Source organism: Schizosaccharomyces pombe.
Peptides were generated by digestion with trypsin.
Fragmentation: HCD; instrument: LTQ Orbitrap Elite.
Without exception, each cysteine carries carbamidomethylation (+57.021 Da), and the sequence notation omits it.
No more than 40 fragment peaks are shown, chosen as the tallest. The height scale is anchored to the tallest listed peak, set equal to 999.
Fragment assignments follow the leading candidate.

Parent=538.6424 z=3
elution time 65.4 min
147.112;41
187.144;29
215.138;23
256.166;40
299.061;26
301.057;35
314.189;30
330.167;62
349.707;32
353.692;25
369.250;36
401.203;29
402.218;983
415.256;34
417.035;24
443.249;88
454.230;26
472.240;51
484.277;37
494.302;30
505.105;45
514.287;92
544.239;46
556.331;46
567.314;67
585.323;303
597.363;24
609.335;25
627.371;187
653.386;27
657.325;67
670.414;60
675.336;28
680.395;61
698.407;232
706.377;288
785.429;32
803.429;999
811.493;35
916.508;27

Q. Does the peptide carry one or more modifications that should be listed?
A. No reportable modification.

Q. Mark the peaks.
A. y1 147.112; y6 706.377; y6 2+ 353.692; y7 803.429; y7 2+ 402.218; y8 916.508; b2 215.138; b3 330.167; b4 443.249; b5 556.331; b6 627.371; b7 698.407; b8 811.493; b7-H2O 680.395; a2 187.144; a4 415.256; a7 670.414; internal IAA 256.166; internal IIAA 369.250; internal PPDAY 544.239; internal PPDAYL 657.325

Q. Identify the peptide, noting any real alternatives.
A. LTDIIAAIPPDAYLK (confidence 0.99)